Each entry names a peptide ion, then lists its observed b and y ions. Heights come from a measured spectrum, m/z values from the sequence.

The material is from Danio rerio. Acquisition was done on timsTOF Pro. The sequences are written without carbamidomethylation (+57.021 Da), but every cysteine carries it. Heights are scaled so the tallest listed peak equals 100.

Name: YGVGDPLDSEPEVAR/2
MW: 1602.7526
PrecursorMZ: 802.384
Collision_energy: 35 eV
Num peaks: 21
221.092 4 b2
246.156 16 y2
320.160 25 b3
345.224 26 y3
377.182 20 b4
474.267 8 y4
492.209 100 b5
571.320 43 y5
589.262 5 b6
700.362 17 y6
702.346 28 b7
787.394 18 y7
817.373 25 b8
902.421 22 y8
904.405 8 b9
1015.505 21 y9
1033.447 4 b10
1112.558 26 y10
1227.585 4 y11
1284.607 4 y12
1358.611 4 b13

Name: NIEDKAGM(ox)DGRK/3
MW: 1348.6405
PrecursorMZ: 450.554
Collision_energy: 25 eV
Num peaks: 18
228.134 13 b2
303.214 24 y2
357.177 22 b3
360.235 58 y3
375.682 26 y7++
439.729 30 y8++
472.204 15 b4
475.262 28 y4
497.243 34 y9++
561.764 100 y10++
600.299 14 b5
618.306 34 y11++
622.298 24 y5
679.319 35 y6
728.357 6 b7
750.356 35 y7
878.451 20 y8
993.478 27 y9

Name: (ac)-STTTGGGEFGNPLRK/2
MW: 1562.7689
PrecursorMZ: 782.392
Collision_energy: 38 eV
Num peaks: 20
231.098 37 b2
303.214 100 y2
332.145 40 b3
416.298 11 y3
433.193 39 b4
490.214 20 b5
513.351 39 y4
547.236 39 b6
604.257 37 b7
627.394 55 y5
684.415 80 y6
733.300 46 b8
831.484 31 y7
880.368 44 b9
937.390 46 b10
960.526 10 y8
1017.548 11 y9
1074.569 23 y10
1131.591 22 y11
1232.638 47 y12

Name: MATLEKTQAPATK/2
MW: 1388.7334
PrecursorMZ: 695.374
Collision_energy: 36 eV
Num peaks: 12
304.133 81 b3
416.250 100 y4
487.287 76 y5
546.259 47 b5
674.354 76 b6
716.394 38 y7
844.489 16 y8
903.460 21 b8
973.531 66 y9
974.498 17 b9
1187.663 47 y11
1243.635 93 b12

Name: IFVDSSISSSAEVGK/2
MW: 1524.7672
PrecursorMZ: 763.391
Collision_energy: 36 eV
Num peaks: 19
261.160 45 b2
303.203 36 y3
360.228 48 b3
432.245 24 y4
475.255 31 b4
503.282 8 y5
562.287 17 b5
590.314 61 y6
649.319 35 b6
677.346 52 y7
762.403 16 b7
764.378 100 y8
877.463 46 y9
964.495 17 y10
1051.527 19 y11
1166.554 32 y12
1223.579 28 b12
1265.622 10 y13
1322.647 36 b13

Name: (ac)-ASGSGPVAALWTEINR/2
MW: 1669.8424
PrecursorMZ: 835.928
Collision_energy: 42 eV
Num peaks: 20
258.108 48 b3
289.162 25 y2
345.140 47 b4
402.162 36 b5
402.246 28 y3
499.215 29 b6
531.289 28 y4
598.283 47 b7
632.336 100 y5
669.320 38 b8
740.357 56 b9
818.416 75 y6
853.441 18 b10
931.500 98 y7
1002.537 93 y8
1039.521 20 b11
1073.574 25 y9
1269.695 26 y11
1326.716 17 y12
1413.749 7 y13